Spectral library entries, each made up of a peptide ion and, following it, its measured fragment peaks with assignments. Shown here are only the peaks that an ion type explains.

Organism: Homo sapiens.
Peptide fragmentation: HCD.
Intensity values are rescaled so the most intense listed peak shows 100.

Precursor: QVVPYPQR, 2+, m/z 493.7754
175.119  6 "y_1"
197.129  1 "VP internal"
200.140  22 "a_2"
210.124  21 "b_2-H2O"
211.108  3 "b_2-NH3"
226.119  3 "PQ internal"
228.135  19 "b_2"
233.129  11 "PY-CO internal"
261.124  5 "PY internal"
309.193  13 "b_3-H2O"
310.177  2 "b_3-NH3"
327.203  6 "b_3"
330.678  13 "y_5(2+)"
380.213  1 "y_6(2+)"
383.204  6 "y_3-NH3"
400.232  27 "y_3"
484.772  12 "p-H2O(2+)"
563.296  6 "y_4"
643.324  2 "y_5-NH3"
660.348  100 "y_5"
759.416  32 "y_6"
858.485  2 "y_7"
Posterior probability: 99%

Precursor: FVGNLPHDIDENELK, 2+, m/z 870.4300
120.081  7 "Imm-F"
129.102  6 "y_1-H2O"
130.086  4 "y_1-NH3"
147.113  9 "y_1"
172.071  5 "GN internal"
219.149  19 "a_2"
235.119  4 "PH internal"
247.144  14 "b_2"
260.196  11 "y_2"
271.139  5 "VGN internal"
285.155  7 "GNL internal"
304.165  4 "b_3"
384.223  5 "VGNL internal"
390.213  4 "a_4"
418.209  16 "b_4"
503.294  18 "a_5"
514.266  6 "b_5-NH3"
531.291  21 "b_5"
556.765  7 "y_9(2+)"
578.253  4 "PHDID internal"
605.290  20 "y_10(2+)"
632.325  10 "y_5"
661.837  3 "y_11(2+)"
707.301  5 "PHDIDE internal"
747.361  29 "y_6"
796.899  6 "y_14(2+)"
860.435  9 "y_7"
861.914  16 "p-NH3(2+)"
880.422  4 "b_8"
975.457  16 "y_8"
993.502  4 "b_9"
1108.544  5 "b_10"
1112.514  11 "y_9"
1191.563  5 "y_10-H2O"
1192.562  9 "y_10-NH3"
1209.572  100 "y_10"
1237.579  4 "b_11"
1322.653  5 "y_11"
1480.679  9 "b_13"
1493.712  8 "y_13"
1593.769  3 "b_14"
Posterior probability: 99%

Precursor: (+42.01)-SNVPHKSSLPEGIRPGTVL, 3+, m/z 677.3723
132.102  13 "y_1"
199.107  12 "PE-CO internal"
226.082  78 "b_2-H2O"
227.104  12 "PE internal"
235.119  28 "PH internal"
244.092  38 "b_2"
315.165  33 "a_3"
343.160  22 "b_3"
363.214  11 "PHK internal"
486.291  9 "y_5"
510.795  6 "y_10-H2O(2+)"
511.292  6 "y_10-NH3(2+)"
519.800  55 "y_10(2+)"
537.277  6 "PHKSS internal"
553.308  9 "PEGIR internal"
577.271  6 "b_5"
642.394  9 "y_6"
650.361  63 "PHKSSL internal"
705.372  6 "b_6"
727.423  7 "y_14(2+)"
727.923  8 "y_14(2+) iso1"
755.480  6 "y_7"
795.948  8 "y_15(2+)"
796.450  8 "y_15(2+) iso1"
812.497  53 "y_8"
835.469  5 "y_16-H2O(2+)"
835.974  6 "y_16-NH3(2+)"
844.479  39 "y_16(2+)"
861.422  8 "b_8-H2O"
879.430  7 "b_8"
891.472  8 "b_17-H2O(2+)"
900.474  6 "b_17(2+)"
900.971  12 "b_17(2+) iso1"
923.531  5 "y_9-H2O"
941.540  32 "y_9"
950.015  7 "b_18(2+)"
964.516  7 "a_9"
974.507  14 "b_9-H2O"
992.512  21 "b_9"
1038.593  100 "y_10"
1325.742  11 "y_13"
1453.826  6 "y_14"
Posterior probability: 99%